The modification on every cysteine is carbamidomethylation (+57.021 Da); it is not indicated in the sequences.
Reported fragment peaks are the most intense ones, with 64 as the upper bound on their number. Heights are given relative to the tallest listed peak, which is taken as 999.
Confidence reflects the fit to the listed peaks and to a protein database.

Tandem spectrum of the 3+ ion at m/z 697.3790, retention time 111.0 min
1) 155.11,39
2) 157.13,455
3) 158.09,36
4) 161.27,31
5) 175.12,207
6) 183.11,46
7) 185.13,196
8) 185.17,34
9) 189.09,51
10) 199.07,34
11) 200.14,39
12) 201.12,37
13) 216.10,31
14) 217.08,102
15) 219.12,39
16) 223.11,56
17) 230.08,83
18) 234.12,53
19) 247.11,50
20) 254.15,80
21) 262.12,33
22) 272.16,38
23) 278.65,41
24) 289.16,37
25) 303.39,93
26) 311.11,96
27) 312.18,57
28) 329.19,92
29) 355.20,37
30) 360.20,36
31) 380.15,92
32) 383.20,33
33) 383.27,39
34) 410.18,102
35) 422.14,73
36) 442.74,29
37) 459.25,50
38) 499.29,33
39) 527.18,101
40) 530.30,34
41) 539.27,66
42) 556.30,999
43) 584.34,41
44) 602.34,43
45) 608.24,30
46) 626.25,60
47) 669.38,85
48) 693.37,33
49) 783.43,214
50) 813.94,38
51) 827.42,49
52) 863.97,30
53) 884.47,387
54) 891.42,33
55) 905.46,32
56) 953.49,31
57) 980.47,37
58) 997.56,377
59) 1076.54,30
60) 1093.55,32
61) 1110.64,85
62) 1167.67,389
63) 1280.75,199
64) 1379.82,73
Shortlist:
- ALSEYM[+15.9949]VLGIITNIPFHR (99%)
Chemical formula: C96H152N24O26S; Calculated monoisotopic mass: 2089.1030 Da; Precursor mass error: +5.8 ppm; Neutral mass: 2089.115 Da
What each peak is: 157.13: a2, 158.09: y1-NH3, 175.12: y1, 183.11: int(LS-H2O), 185.13: b2, 189.09: int(SE-CO), 199.07: int(SE-H2O), 201.12: int(LS), 216.10: int(TN), 217.08: int(SE), 219.12: int(M[+15.9949]V-CO), 247.11: int(M[+15.9949]V), 254.15: b3-H2O, 272.16: b3, 278.65: y4^2, 311.11: int(YM[+15.9949]), 312.18: y2, 360.20: int(M[+15.9949]VL), 380.15: int(SEY), 383.20: b4-H2O, 383.27: int(VLGI), 410.18: int(YM[+15.9949]V), 442.74: y7^2, 459.25: y3, 499.29: y8^2, 527.18: int(SEYM[+15.9949]), 539.27: y4-NH3, 556.30: y4, 584.34: y10^2, 669.38: y5, 783.43: y6, 884.47: y7, 953.49: y16^2, 980.47: b9, 997.56: y8, 1110.64: y9, 1167.67: y10, 1280.75: y11, 1379.82: y12

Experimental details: Organism(s): Methanococcus maripaludis. Sample details: strain: JJ (DSM 2067); genome: CP026606; material: cells; medium: McSe medium. The digesting enzyme was trypsin. The instrument was Q Exactive, and the fragmentation method was HCD.